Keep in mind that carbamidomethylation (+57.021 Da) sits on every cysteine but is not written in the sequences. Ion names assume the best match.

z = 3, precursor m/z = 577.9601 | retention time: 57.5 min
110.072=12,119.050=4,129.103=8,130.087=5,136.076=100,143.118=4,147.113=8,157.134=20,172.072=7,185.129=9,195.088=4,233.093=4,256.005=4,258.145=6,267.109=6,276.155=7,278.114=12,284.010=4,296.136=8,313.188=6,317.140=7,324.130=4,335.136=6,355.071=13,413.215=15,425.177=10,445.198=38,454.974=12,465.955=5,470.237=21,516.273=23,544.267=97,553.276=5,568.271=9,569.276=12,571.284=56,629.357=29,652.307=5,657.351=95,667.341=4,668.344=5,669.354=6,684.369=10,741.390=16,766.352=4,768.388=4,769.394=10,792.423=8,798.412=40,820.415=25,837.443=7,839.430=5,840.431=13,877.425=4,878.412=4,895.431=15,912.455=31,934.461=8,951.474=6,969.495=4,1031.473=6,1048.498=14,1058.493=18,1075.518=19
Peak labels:
imm. H 110.07
y1-H2O 129.10
y1-NH3 130.09
imm. Y 136.08
y1 147.11
NG internal 172.07
GH internal 195.09
y2-H2O 258.15
HE internal 267.11
y2 276.16
YN internal 278.11
TGH internal 296.14
b2 317.14
GHE internal 324.13
YNG internal 335.14
y3 413.22
TGHE internal 425.18
b3 445.20
y4 470.24
a4 516.27
b4 544.27
y5-H2O 553.28
y5 571.28
a5 629.36
b5 657.35
y6-NH3 667.34
y6 684.37
y7 741.39
a6 792.42
y8 798.41
b6 820.42
y9-NH3 895.43
y9 912.46
b7 934.46
b9-NH3 1031.47
b9 1048.50
y10-NH3 1058.49
y10 1075.52
Candidates, best first:
1. RCQVIYNGGITGHEK | 0.99
Monoisotopic mass: 1730.8522 Da | Observed mass: 1730.858 Da | Stretches of unproven order: R1-C2

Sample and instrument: The sample was sourced from Homo sapiens. HEK293T cell lysate digested and fractionated offline into 12 fractions; each fraction analysed by LC-MS/MS on a Q Exactive in duplicate (A/B). Experimental condition: strain: HEK293T; material: cells; method: Q Exactive, data-dependent MS/MS. Digested with trypsin. The fragments were produced by HCD.